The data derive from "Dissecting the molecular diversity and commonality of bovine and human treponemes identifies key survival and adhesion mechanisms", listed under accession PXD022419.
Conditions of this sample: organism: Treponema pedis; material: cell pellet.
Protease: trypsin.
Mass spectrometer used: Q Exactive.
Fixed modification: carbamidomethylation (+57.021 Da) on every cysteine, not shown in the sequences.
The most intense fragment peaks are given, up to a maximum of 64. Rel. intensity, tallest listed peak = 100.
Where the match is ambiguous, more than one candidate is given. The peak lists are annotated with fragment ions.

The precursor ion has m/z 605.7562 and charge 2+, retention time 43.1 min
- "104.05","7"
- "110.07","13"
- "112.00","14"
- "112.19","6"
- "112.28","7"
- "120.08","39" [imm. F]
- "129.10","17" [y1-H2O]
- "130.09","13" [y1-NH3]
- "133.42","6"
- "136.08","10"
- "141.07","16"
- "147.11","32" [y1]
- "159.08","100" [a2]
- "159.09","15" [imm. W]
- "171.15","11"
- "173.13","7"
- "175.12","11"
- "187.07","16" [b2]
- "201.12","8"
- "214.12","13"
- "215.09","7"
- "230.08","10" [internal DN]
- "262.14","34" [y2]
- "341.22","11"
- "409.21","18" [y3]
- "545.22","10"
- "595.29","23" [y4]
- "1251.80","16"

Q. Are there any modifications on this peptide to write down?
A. Modifications to report: none.

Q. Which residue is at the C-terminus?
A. That is lysine (K).

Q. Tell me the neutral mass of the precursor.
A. It comes to 1209.498 Da, via (m/z − 1.00728) × 2.

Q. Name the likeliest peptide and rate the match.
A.
  DADNAEWFDK 0.99

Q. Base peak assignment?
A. The m/z 159.08 peak is a2, meaning the first 2 residues (DA), charge 1+, minus CO.

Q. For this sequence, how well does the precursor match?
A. The calculated m/z is 605.7542, so the error is +3.3 ppm.

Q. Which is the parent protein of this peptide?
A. Lipoprotein (TPE_0850, S6A389, Treponema pedis), residues 270 to 279.